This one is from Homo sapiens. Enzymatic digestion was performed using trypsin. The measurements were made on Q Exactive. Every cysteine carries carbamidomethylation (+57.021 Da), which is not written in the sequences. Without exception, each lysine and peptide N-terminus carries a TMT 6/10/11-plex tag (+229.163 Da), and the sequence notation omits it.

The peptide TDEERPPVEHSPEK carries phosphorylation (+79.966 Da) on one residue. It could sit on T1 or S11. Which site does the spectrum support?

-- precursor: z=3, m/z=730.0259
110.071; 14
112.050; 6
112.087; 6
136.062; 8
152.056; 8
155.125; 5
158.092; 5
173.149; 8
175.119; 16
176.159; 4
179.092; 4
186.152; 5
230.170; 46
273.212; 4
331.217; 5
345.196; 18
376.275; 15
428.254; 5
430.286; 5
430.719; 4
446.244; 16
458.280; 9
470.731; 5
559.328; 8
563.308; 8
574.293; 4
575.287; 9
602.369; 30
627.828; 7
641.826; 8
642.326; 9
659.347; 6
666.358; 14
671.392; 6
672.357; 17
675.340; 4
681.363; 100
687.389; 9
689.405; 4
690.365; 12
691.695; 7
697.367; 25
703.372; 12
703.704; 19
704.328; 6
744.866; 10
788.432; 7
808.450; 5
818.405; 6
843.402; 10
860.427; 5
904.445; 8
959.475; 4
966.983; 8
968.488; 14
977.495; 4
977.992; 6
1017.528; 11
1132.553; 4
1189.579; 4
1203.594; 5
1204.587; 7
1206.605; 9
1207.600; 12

Localized to S11: TDEERPPVEHS[+79.9663]PEK. Checked against b2 at 446.244, b3 at 575.287 and b9^2+ at 641.826: S11 fits, no fit for T1.

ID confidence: 99%
Marked peaks: 110.071 imm H, 112.087 imm R-NH3, 230.170 tag ion, 331.217 b1, 376.275 y1, 430.719 b5^2+, 446.244 b2, 470.731 b6-NH3^2+, 575.287 b3, 602.369 y3, 641.826 b9^2+, 642.326 b9^2+ isotope, 671.392 y4-H3PO4, 697.367 p-H3PO4^3+, 704.328 b4, 744.866 b11-H3PO4^2+, 808.450 y5-H3PO4, 843.402 b5-NH3, 860.427 b5